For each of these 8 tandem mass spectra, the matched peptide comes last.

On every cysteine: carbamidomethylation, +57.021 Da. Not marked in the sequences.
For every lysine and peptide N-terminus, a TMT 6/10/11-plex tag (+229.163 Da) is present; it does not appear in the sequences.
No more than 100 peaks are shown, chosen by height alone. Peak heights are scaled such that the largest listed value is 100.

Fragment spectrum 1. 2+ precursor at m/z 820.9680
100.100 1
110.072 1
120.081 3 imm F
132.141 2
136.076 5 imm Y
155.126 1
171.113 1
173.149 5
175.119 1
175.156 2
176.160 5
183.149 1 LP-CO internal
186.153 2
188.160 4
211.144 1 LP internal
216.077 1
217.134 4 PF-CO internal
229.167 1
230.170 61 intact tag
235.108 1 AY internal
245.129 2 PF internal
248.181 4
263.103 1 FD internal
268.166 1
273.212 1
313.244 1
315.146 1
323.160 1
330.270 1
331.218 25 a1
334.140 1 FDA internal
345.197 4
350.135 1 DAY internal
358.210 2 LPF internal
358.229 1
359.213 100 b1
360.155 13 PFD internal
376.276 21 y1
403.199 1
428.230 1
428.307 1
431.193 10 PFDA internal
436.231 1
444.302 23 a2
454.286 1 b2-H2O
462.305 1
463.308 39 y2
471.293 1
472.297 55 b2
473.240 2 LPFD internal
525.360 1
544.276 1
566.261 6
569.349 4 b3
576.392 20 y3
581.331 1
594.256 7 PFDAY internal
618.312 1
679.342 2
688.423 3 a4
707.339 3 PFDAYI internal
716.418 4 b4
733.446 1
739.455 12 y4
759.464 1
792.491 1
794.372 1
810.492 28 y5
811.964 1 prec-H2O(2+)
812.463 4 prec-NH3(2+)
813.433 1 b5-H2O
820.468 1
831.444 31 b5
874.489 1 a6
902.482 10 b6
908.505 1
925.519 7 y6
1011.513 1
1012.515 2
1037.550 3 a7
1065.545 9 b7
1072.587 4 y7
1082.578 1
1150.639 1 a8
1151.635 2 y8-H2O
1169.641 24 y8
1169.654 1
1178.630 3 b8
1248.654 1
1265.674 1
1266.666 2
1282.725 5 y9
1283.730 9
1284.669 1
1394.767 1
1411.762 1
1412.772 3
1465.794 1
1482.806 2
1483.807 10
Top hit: ELPFDAYISK
Confidence in the match: firm
Chemical formula: C72[13C]8H123N13[15N]2O21
Protein: Porphobilinogen deaminase (hemC, P64340)
Protein positions: 100-109
Organism: Staphylococcus aureus
Order not fixed by the main ion series: none

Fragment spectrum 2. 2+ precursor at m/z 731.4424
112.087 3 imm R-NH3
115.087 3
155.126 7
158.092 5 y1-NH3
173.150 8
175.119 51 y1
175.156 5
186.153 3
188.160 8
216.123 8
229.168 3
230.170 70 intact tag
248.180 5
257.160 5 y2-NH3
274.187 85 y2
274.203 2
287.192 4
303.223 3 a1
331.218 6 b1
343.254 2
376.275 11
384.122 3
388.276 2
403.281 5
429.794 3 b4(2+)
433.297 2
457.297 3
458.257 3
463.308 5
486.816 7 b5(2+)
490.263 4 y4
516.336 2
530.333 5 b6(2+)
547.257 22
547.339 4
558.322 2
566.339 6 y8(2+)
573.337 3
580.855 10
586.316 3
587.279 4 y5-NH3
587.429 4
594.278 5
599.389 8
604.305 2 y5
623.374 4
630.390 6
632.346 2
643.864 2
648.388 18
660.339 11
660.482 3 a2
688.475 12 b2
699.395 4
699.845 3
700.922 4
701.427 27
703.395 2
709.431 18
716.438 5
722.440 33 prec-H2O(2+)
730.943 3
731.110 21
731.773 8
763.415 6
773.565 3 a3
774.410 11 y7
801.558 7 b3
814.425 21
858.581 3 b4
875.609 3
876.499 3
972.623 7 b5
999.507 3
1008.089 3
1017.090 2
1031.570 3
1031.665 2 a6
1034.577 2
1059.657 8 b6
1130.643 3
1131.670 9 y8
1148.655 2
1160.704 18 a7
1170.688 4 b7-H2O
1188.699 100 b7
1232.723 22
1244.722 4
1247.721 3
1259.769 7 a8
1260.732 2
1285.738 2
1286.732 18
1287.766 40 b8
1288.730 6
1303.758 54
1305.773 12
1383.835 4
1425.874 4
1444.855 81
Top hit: TKLGNSEVR
Confidence in the match: firm
Chemical formula: C57[13C]8H114N16[15N]2O19
Order not fixed by the main ion series: none

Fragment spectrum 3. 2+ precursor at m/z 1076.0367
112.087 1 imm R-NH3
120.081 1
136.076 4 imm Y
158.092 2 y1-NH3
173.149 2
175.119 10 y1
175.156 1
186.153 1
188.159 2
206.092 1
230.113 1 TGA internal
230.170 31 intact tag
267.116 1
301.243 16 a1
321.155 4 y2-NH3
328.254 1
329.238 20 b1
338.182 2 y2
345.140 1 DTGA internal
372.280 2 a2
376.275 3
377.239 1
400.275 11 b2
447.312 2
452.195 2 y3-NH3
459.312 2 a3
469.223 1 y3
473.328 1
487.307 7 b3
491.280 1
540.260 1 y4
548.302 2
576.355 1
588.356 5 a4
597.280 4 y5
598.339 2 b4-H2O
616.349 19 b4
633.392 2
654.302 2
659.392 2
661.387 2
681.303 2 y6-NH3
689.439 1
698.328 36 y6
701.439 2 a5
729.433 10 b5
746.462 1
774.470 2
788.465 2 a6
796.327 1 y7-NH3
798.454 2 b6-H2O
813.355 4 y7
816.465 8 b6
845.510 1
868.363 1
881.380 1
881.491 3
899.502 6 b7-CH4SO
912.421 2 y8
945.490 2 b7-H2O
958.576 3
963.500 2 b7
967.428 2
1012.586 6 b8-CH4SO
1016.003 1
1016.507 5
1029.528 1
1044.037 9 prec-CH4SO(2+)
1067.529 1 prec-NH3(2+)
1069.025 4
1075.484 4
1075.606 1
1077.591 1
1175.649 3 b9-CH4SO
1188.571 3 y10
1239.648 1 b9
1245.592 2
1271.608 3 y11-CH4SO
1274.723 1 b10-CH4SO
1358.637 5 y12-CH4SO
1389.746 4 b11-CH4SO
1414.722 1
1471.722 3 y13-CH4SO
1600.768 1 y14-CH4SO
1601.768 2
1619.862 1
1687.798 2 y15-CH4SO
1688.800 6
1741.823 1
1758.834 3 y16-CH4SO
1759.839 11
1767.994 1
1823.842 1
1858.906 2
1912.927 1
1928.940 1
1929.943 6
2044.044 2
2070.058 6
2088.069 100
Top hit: VASELSM(+15.99)IYVDTGAMYR
Confidence in the match: firm
Chemical formula: C91[13C]4H152N21[15N]O30S2
Protein: Cytidylate kinase (cmk, P63805)
Protein positions: 23-39
Organism: Staphylococcus aureus
Order not fixed by the main ion series: I8-Y9

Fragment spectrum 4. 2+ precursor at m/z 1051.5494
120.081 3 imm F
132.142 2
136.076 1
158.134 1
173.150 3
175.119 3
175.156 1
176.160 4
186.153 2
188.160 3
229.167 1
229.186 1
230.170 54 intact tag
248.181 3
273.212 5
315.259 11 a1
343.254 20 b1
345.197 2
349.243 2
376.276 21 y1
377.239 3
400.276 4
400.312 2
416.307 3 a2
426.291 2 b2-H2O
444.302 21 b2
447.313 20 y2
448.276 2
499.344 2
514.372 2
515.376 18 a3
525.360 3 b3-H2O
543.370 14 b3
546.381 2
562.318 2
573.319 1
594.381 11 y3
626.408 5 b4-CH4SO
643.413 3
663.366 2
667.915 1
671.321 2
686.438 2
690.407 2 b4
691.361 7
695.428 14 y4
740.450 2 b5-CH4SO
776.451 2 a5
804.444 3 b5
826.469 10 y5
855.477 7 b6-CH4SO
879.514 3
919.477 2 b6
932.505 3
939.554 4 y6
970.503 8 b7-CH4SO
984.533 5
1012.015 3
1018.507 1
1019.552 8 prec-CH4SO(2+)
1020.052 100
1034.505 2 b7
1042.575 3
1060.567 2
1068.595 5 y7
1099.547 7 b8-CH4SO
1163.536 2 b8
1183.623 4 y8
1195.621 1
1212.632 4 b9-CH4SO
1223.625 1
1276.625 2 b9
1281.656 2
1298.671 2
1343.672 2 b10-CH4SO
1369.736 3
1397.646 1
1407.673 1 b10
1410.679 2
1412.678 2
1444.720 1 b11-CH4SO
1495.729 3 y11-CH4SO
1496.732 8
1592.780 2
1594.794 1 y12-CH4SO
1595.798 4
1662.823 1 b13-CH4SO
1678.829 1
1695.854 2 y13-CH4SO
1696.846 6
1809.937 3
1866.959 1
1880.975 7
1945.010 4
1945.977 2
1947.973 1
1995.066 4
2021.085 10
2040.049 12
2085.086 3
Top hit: LTVM(+15.99)NDDEIMTFAK
Confidence in the match: firm
Chemical formula: C86[13C]8H154N18[15N]2O29S2
Protein: Pyridoxal 5'-phosphate synthase subunit PdxS (pdxS, P60797)
Protein positions: 175-188
Organism: Staphylococcus aureus
Order not fixed by the main ion series: none

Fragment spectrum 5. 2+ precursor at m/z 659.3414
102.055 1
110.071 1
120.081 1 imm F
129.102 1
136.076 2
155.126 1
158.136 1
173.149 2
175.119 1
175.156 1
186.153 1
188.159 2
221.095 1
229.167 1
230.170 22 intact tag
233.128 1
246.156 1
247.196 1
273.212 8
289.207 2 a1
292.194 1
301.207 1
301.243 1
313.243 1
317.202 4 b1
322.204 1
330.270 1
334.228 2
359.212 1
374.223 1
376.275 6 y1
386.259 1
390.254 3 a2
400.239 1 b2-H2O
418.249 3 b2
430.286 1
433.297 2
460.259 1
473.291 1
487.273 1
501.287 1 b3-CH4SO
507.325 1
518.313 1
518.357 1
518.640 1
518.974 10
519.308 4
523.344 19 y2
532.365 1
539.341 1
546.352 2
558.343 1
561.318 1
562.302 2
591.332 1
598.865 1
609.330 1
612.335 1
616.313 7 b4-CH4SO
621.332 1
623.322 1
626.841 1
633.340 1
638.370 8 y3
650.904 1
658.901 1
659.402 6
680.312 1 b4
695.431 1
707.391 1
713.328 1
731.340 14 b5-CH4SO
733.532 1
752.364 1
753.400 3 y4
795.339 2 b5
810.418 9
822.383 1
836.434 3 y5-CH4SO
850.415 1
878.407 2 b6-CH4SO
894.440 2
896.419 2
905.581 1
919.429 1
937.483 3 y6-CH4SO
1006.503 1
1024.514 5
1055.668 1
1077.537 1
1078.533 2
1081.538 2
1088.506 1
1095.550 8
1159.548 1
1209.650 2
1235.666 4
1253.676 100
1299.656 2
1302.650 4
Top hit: STM(+15.99)DDFK
Confidence in the match: firm
Chemical formula: C51[13C]8H94N10[15N]2O19S
Protein: Alanine--tRNA ligase (alaS, P67010)
Protein positions: 790-796
Organism: Staphylococcus aureus
Order not fixed by the main ion series: none

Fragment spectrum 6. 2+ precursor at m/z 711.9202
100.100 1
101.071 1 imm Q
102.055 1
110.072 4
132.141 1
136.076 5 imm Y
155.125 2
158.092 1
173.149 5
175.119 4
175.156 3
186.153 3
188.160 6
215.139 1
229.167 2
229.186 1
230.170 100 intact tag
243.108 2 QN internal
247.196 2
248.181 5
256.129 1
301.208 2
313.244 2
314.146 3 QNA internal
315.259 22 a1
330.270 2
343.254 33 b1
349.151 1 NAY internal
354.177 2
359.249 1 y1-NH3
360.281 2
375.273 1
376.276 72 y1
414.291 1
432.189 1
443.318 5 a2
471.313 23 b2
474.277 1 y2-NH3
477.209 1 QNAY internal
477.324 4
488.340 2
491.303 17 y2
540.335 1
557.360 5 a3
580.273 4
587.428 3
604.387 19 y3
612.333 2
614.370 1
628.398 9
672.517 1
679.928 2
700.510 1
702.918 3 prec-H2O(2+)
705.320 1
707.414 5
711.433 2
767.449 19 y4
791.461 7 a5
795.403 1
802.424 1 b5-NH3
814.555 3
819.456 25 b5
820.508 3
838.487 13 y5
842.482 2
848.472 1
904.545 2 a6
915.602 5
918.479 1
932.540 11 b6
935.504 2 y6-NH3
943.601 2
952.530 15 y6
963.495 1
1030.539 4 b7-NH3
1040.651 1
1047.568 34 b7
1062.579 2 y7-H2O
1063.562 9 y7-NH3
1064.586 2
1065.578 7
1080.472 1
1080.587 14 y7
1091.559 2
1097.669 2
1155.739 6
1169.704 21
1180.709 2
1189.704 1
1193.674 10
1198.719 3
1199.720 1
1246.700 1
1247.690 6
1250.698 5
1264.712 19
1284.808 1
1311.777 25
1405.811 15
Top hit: LQNAYLDK
Confidence in the match: firm
Chemical formula: C59[13C]8H109N13[15N]2O18
Order not fixed by the main ion series: none

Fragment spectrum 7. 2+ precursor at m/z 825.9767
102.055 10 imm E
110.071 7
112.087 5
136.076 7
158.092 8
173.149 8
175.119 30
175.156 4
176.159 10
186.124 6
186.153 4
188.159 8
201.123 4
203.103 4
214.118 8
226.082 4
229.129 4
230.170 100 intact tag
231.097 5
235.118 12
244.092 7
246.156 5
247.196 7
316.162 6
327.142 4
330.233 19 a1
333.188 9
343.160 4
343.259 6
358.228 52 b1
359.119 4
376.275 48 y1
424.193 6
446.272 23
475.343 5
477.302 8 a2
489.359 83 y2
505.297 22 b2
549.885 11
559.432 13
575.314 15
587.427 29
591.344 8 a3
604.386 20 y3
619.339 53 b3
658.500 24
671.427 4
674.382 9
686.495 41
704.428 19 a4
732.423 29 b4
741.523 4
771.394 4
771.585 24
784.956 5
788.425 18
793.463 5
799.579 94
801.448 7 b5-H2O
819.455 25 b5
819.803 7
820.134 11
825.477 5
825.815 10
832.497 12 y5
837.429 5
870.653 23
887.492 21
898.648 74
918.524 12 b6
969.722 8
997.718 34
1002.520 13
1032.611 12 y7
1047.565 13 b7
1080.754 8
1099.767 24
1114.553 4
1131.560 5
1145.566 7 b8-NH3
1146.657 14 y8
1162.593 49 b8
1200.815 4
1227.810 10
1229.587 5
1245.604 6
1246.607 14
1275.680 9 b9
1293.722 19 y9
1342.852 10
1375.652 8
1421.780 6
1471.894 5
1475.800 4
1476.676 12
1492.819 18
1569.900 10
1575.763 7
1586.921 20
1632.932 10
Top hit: QFNISVEDIK
Confidence in the match: firm
Chemical formula: C69[13C]8H125N15[15N]2O22
Protein: Trigger factor (tig, P66934)
Protein positions: 389-398
Organism: Staphylococcus aureus
Order not fixed by the main ion series: none

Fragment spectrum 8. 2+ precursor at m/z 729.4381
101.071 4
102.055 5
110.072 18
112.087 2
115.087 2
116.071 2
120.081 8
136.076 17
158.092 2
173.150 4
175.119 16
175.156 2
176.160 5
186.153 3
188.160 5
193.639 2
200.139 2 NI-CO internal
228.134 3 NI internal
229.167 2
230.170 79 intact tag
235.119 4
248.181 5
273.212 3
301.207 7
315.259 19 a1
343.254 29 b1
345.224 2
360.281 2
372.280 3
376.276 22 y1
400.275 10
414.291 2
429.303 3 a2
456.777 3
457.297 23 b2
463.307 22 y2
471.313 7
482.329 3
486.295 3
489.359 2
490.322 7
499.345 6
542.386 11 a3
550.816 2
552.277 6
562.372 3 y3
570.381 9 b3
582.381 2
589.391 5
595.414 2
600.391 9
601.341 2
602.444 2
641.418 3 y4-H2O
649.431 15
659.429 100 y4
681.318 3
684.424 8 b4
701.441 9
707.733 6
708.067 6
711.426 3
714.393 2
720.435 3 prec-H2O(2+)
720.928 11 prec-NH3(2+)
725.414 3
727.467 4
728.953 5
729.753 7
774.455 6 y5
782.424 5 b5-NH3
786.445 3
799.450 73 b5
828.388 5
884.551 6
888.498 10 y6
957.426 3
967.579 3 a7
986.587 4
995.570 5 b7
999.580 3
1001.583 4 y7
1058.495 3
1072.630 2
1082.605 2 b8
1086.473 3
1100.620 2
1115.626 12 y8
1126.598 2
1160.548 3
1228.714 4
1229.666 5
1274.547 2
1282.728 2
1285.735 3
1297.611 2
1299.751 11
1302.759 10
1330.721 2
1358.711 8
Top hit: ININDPVSK
Confidence in the match: firm
Chemical formula: C59[13C]8H114N14[15N]2O19
Order not fixed by the main ion series: none

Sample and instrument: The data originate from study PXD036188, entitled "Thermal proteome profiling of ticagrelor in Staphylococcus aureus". Biological source: Staphylococcus aureus. Proteolysis: trypsin. The instrument in this experiment was Q Exactive.